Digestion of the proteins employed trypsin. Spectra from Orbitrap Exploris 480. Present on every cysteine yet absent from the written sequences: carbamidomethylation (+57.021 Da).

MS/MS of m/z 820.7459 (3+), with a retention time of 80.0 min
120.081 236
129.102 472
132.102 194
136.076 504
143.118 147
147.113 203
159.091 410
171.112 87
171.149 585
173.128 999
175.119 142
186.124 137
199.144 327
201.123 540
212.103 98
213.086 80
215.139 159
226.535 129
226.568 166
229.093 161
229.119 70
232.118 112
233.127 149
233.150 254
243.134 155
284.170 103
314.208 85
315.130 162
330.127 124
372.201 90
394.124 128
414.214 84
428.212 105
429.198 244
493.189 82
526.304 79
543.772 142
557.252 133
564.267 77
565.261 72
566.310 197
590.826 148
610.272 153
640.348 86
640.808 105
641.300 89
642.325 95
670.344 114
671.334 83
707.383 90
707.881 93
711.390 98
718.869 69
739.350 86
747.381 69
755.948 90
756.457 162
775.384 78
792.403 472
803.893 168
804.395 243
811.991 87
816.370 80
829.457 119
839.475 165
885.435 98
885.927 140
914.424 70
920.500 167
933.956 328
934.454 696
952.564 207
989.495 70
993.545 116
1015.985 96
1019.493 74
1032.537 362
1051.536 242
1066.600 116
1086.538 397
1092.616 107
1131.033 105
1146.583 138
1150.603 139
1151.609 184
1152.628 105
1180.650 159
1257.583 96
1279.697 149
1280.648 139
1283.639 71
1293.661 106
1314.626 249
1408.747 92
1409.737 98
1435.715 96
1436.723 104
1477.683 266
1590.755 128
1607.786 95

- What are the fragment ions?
  147.113 y1 +K, 284.170 y2 +H, 526.304 y4 +LE, 829.457 y7 +GFV, 989.495 y8 +C, 1086.538 y9 +P, 543.772 y9(2+), 1257.583 y11 +GN, 1314.626 y12 +G, 1477.683 y13 +Y, 739.350 y13(2+), 1590.755 y14 +I, 201.123 b2 +SI, 314.208 b3 +I, 1146.583 b10, 129.102 y1-H2O, 173.128 a2, 229.093 int. GGN, 315.130 int. GEQ, 428.212 int. GEQI, 429.198 int. IEGE, 120.081 F immonium, 136.076 Y immonium

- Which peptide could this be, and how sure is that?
  * SIIEGEQIIYGGNPCGFVLEHK (0.99)

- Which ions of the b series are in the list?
  b2, b3 and b10.

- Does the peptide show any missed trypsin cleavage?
  None were missed.